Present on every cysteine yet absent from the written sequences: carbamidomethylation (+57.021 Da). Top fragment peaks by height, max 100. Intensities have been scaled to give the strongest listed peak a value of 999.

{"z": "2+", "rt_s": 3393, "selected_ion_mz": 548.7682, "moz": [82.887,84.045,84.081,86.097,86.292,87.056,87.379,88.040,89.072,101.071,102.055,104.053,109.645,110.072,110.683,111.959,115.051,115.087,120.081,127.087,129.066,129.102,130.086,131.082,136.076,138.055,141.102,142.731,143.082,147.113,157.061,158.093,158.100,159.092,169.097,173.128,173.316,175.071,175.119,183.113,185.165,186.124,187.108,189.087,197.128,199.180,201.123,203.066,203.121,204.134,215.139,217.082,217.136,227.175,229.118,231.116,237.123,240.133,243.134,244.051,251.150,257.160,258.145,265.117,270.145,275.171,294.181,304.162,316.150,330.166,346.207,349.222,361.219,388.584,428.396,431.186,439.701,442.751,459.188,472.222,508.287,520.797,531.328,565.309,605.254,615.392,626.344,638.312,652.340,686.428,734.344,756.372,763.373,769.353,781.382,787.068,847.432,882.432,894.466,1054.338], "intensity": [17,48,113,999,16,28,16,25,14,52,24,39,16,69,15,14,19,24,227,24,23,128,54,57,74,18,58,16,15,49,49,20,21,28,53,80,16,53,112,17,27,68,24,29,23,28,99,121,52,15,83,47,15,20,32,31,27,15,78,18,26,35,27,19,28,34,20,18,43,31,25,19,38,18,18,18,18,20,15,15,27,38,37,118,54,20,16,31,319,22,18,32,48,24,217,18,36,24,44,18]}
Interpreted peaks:
84.045 → Imm-E-H2O
86.097 → Imm-L/I
88.040 → Imm-D
102.055 → Imm-E
120.081 → Imm-F
158.093 → y(1)-NH3
169.097 → SV-H2O internal
175.071 → a(2)
175.119 → y(1)
187.108 → SV internal
201.123 → DI-CO internal
203.066 → b(2)
215.139 → IE-CO internal
229.118 → DI internal
243.134 → IE internal
257.160 → y(2)-NH3
316.150 → b(3)
361.219 → y(3)
508.287 → y(4)
565.309 → y(5)
652.340 → y(6)
763.373 → y(7)-H2O
781.382 → y(7)
894.466 → y(8)
Rank 1: SDIESGFSVR
Assignment confidence: 0.99
Theoretical neutral mass: 1095.5197 Da; Error: +2.0 ppm; Intensity explained: 55%; Backbone bonds with an ion: 7 of 9; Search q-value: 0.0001; From protein: Retinoic acid receptor responder protein 2 (LOC127369750, E6ZJ76); Position in protein: 61-70; Measured neutral mass: 1095.522 Da; Residues the ladder does not order: S1-D2, S8-V9
Probably co-isolated: TDLMEYAQK [z=2] - y(1) 147.113, b(2) 217.082, y(2) 275.171, b(3) 330.166, y(3) 346.207, y(5) 638.312, y(6) 769.353

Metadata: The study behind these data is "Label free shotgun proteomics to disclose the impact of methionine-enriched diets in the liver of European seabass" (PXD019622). Sample origin: Dicentrarchus labrax. Proteins were cut into peptides with trypsin. Instrument | Q Exactive.